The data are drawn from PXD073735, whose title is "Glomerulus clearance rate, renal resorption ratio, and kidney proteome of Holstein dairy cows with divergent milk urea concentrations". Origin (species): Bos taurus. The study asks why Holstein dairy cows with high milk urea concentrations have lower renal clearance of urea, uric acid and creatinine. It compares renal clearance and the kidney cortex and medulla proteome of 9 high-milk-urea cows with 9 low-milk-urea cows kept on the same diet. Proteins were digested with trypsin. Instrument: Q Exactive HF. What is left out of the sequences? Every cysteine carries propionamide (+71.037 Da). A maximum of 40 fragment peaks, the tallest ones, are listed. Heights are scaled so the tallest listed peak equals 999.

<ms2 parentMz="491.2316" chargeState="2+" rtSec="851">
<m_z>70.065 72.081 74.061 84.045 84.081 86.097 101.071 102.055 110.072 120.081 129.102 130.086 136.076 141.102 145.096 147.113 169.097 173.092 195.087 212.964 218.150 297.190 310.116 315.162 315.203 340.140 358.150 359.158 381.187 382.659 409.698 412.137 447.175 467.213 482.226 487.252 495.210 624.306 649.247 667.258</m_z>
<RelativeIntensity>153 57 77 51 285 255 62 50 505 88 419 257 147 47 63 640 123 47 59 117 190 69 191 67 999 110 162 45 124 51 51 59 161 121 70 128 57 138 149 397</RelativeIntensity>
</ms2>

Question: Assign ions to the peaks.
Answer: 147.113 y1 | 218.150 y2 | 315.203 y3 | 487.252 y5 | 624.306 y6 | 381.187 y7^2 | 409.698 y8^2 | 358.150 b3 | 495.210 b4 | 667.258 b6 | 382.659 b7^2 | 129.102 y1-18 | 130.086 y1-17 | 297.190 y3-18 | 340.140 b3-18 | 649.247 b6-18 | 467.213 a4 | 482.226 precursor-18^2 | 141.102 internal PA-28 | 169.097 internal PA | 195.087 internal GH | 310.116 internal HGD | 447.175 internal HHGD | 70.065 imm P | 84.081 imm K-17 | 110.072 imm H | 136.076 imm Y

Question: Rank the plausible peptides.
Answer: {"YGHHGDPAK": "near certain, 99%"}

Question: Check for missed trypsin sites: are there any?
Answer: None present.